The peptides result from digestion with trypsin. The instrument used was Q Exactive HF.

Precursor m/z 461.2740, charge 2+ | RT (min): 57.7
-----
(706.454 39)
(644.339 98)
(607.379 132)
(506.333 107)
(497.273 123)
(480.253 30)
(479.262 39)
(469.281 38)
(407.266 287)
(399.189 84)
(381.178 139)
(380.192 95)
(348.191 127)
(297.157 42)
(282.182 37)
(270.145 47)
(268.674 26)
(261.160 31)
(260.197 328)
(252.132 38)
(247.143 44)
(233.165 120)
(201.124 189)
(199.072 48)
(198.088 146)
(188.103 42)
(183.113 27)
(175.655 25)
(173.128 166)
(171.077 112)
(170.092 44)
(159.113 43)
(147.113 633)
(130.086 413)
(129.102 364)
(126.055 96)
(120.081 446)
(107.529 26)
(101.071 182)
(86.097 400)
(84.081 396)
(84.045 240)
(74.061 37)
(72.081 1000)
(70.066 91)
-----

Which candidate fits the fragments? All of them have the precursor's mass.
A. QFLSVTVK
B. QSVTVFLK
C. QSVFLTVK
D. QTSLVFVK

Option B. Per candidate, the matched b and y ions number 1 for A, 6 for B, 3 for C and 1 for D.

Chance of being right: 0.99
Labelled peaks:
immonium V: 72.08
y1: 147.11
immonium F: 120.08
y1-NH3: 130.09
immonium L/I: 86.10
immonium K-NH3: 84.08
y1-H2O: 129.10
y2: 260.20
y3: 407.27
immonium Q-NH3: 84.05
internal VT: 201.12
a1: 101.07
internal VT-CO: 173.13
b2-H2O: 198.09
y5: 607.38
internal TVF: 348.19
b5-H2O: 497.27
internal FL-CO: 233.17
y4: 506.33
b6-H2O: 644.34
b4-NH3: 399.19
b2-NH3: 199.07
internal VF: 247.14
b3-H2O: 297.16
a2: 188.10
y6: 706.45
immonium T: 74.06
internal FL: 261.16
internal VT-H2O: 183.11